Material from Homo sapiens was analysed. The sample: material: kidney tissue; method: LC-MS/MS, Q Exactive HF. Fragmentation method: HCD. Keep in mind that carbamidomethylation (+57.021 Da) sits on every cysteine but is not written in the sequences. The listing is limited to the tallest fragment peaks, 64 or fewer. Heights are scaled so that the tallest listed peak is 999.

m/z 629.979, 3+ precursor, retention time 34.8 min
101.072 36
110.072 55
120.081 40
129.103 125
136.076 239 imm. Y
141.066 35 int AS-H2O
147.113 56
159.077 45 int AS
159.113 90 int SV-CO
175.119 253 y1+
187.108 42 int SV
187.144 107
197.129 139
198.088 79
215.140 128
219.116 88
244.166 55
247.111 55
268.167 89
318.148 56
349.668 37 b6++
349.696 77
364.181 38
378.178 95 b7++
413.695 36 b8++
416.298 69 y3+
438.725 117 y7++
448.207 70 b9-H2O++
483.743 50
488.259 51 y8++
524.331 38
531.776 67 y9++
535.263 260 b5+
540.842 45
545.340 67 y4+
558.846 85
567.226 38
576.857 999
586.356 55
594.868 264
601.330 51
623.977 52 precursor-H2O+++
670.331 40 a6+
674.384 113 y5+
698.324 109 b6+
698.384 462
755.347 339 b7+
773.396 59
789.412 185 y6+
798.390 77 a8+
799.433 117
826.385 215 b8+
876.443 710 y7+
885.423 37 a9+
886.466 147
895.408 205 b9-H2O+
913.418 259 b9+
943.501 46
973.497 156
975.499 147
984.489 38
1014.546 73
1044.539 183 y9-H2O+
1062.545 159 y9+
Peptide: RYSGAYGASVSDEELKR
Assignment confidence: near certain, 99%
Modified residues: none
Calculated monoisotopic mass: 1886.9123 Da
Intensity explained: 51%
Bond coverage: 11 of 16
Organism: Homo sapiens
Neutral mass: 1886.915 Da
Order not fixed by the main ion series: R1-A5, L15-K16
Probably mixed in: M[Oxidation]VAAVACAQVPK (2+, m/z 630.83): y1+ 147.113, y2+ 244.166, b2+ 247.111, b3+ 318.148, y7+ 773.396, y9+ 943.501, y10+ 1014.546